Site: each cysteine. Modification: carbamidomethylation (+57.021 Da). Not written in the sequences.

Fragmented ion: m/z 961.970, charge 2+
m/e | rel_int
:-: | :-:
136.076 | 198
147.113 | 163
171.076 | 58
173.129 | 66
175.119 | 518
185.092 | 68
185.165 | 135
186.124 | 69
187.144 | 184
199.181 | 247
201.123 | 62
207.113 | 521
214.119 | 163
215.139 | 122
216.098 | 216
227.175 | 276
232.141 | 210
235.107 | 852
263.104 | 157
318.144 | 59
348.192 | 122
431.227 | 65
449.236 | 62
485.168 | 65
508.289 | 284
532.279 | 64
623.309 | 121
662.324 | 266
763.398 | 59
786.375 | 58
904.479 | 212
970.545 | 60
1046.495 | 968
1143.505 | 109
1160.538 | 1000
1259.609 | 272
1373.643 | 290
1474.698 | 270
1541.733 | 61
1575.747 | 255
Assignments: 175.119 y1 | 508.289 y4 | 623.309 y5 | 786.375 y6 | 1046.495 y8 | 1160.538 y9 | 1259.609 y10 | 1373.643 y11 | 1474.698 y12 | 1575.747 y13 | 235.107 b2 | 348.192 b3 | 449.236 b4 | 763.398 b7 | 1143.505 y9-NH3 | 431.227 b4-H2O | 532.279 b5-H2O | 207.113 a2 | 186.124 NV-CO internal | 187.144 IT-CO internal | 214.119 NV internal | 215.139 IT internal | 216.098 TN internal | 136.076 imm Y
Rank 1: SFITTNVNPYYDSFVR
Reliability: very high
Could also be: none in contention
Mods: none | Chemical formula: C89H127N21O27 | Calculated mass: 1921.9210 Da | Share of listed intensity explained: 76% | Cleavages seen: 11 of 15 | Protein: Leucine--tRNA ligase, cytoplasmic (LARS1, H0YPC3) | Location: 205-220 | Neutral mass: 1921.925 Da | Residues whose order the peaks leave open: S1-F2, P9-Y10, S13-V15

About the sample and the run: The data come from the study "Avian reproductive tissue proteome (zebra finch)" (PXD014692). Species sampled: Taeniopygia guttata. Sample details: run type: fraction series; extract: RIPA buffer protein extract, SDS-PAGE in-gel tryptic digest. enzyme=trypsin. The instrument in this experiment was Q Exactive; ions were fragmented by HCD.